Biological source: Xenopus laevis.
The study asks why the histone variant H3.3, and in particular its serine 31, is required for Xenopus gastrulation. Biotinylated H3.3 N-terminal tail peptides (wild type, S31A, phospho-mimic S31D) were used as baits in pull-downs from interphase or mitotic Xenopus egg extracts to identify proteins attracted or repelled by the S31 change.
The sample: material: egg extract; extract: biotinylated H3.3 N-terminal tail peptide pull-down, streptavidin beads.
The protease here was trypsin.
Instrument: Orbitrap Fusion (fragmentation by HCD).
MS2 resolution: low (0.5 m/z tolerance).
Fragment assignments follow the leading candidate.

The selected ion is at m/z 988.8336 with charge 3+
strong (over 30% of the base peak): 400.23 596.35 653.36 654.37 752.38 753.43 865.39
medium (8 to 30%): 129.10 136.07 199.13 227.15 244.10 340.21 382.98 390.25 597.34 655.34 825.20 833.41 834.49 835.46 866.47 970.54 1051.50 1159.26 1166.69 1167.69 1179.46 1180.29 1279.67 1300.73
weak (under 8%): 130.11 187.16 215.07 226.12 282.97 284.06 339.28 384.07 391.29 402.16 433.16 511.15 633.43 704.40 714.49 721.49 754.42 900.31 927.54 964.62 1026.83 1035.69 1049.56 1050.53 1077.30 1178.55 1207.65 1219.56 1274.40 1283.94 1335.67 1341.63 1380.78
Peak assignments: 400.23 (y4), 596.35 (y6 +PV), 653.36 (y7 +G), 752.38 (y8 +V), 865.39 (y9 +L), 433.16 (y9++), 964.62 (y10 +V), 1051.50 (y11 +S), 1279.67 (y13 +LD), 1380.78 (y14 +T), 227.15 (b2 +II), 390.25 (b3 +Y), 633.43 (b6 +VGS), 704.40 (b7 +A), 833.41 (b8 +E), 1049.56 (b10 +SE), 1178.55 (b11 +E), 1341.63 (b12 +Y), 215.07 (y2-NH3), 834.49 (b15-H2O++), 199.13 (a2), 1166.69 (y12 or y22++), 136.07 (immonium Y), 654.37 (y7 isotope), 866.47 (y9 isotope)
Call: IIYVGSAESEEYDQTLDSVLVGPVPAGR
P(correct): 0.99
Monoisotopic mass: 2963.4764 Da
Precursor mass error: +0.9 ppm
Explained intensity: 60%
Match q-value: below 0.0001
Protein's organism: Xenopus laevis
Neutral mass: 2963.479 Da